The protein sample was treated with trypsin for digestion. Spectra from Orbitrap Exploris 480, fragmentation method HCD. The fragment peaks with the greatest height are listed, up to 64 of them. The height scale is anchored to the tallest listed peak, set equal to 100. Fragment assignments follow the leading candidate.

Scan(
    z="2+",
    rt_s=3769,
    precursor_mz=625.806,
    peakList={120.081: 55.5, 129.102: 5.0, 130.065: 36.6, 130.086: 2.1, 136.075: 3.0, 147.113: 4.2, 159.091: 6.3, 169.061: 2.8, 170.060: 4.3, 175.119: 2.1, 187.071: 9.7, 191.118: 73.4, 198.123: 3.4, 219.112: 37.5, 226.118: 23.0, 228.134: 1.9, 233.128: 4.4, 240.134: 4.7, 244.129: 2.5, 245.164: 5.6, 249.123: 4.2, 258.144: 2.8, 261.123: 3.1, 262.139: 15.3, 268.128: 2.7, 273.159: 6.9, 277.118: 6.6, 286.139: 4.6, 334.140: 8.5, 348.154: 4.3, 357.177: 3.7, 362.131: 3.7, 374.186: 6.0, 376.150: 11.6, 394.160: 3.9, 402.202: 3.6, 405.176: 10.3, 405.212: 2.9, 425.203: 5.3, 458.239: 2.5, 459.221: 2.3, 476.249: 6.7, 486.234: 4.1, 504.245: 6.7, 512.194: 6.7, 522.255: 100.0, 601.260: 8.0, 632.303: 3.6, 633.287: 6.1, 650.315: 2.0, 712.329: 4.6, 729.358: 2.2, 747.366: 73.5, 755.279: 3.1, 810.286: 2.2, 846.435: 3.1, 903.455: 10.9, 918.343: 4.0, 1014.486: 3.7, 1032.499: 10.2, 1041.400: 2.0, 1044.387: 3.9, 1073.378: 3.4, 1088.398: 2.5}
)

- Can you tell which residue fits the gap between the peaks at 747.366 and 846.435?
  The gap equals 99.069 and corresponds to valine (V), which has a residue mass of 99.068.

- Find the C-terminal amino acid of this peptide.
  Lysine (K).

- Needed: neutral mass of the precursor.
  Result 1249.597 Da; calc: (m/z − 1.00728) × 2.

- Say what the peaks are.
  147.113 (y1 +K), 262.139 (y2 +D), 425.203 (y3 +Y), 522.255 (y4 +P), 650.315 (y5 +Q), 747.366 (y6 +P), 374.186 (y6++), 846.435 (y7 +V), 903.455 (y8 +G), 1032.499 (y9 +E), 219.112 (b2 +AF), 348.154 (b3 +E), 405.176 (b4 +G), 504.245 (b5 +V), 729.358 (b7 +PQ), 129.102 (y1-H2O), 130.086 (y1-NH3), 244.129 (y2-H2O), 632.303 (y5-H2O), 633.287 (y5-NH3), 1014.486 (y9-H2O), 486.234 (b5-H2O), 712.329 (b7-NH3), 191.118 (a2), 476.249 (a5), 169.061 (int. EG-H2O), 187.071 (int. EG), 198.123 (int. PQ-CO), 226.118 (int. PQ), 233.128 (int. PY-CO), 249.123 (int. FE-CO), 261.123 (int. PY), 268.128 (int. EGV-H2O), 277.118 (int. FE), 286.139 (int. EGV), 334.140 (int. FEG), 376.150 (int. PYD), 601.260 (int. PQPYD), 120.081 (imm(F)), 136.075 (imm(Y))

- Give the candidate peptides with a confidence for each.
  AFEGVPQPYDK [99%]

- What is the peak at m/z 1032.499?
  For m/z 1032.499, the assignment is y9: the last 9 residues (EGVPQPYDK), charge 1+.

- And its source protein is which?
  Ribosomal protein L13a (AXG93_1193s1060, A0A176WL93), residues 79 to 89.

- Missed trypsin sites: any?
  There are none.

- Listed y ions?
  y1, y2, y3, y4, y5, y6, y7, y8 and y9.